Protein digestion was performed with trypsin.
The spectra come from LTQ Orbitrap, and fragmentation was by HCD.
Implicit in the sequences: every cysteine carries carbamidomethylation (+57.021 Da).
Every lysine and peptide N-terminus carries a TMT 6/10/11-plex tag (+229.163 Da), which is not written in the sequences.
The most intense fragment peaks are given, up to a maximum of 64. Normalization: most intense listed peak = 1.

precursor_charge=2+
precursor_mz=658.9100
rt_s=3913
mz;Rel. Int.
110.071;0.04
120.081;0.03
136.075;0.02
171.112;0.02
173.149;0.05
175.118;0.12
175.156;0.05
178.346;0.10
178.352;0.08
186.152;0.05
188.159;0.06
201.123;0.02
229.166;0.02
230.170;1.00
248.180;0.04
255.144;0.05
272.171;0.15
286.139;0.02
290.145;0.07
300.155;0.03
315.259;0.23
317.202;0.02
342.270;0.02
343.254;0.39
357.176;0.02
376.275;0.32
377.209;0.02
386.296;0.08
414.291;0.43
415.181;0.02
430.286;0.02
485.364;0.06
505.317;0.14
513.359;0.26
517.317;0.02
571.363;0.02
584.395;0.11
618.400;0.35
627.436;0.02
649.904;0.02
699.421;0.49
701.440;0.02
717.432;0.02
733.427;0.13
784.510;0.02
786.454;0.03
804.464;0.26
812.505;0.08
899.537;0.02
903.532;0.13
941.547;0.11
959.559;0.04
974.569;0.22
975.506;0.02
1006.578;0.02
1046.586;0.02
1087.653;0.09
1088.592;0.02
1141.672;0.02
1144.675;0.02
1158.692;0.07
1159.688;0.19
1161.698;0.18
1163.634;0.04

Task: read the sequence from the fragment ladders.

A precursor at m/z 658.9100 with charge 2+ means a neutral mass of 1315.805 Da.

y ladder as read from the C-terminus, with water plus a proton (19.018) as the base:
y1 376.275: +357.257 = K(+229.16)
y2 505.317: +129.042 = E
y3 618.400: +113.083 = L/I
y4 733.427: +115.027 = D
y5 804.464: +71.037 = A
y6 903.532: +99.068 = V
y7 974.569: +71.037 = A
Taking the last y ion from MH+ leaves 342.24 = L/I with the terminal +229.16

b ladder (N-terminus first), start = proton (1.007):
b1 343.254: +342.247 = L/I with the terminal +229.16
b2 414.291: +71.037 = A
b3 513.359: +99.068 = V
b4 584.395: +71.036 = A
b5 699.421: +115.026 = D
b6 812.505: +113.084 = L/I
b7 941.547: +129.042 = E
From the last b ion to the whole peptide (MH+ - H2O): 357.26 = K(+229.16)

The matching sequence is LAVADLEK, which has a calculated mass of 1315.812 Da. Caveat: nothing in these steps tells L from I.

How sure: 0.99
Matched peaks:
* 376.275 = y1
* 505.317 = y2
* 618.400 = y3
* 733.427 = y4
* 804.464 = y5
* 903.532 = y6
* 974.569 = y7
* 343.254 = b1
* 414.291 = b2
* 513.359 = b3
* 584.395 = b4
* 699.421 = b5
* 812.505 = b6
* 941.547 = b7
* 786.454 = y5-18
* 315.259 = a1
* 386.296 = a2
* 485.364 = a3
* 784.510 = a6
* 649.904 = precursor-18(2+)
* 171.112 = AV internal
* 286.139 = VAD internal
* 300.155 = ADL internal
* 357.176 = AVAD internal
* 230.170 = whole tag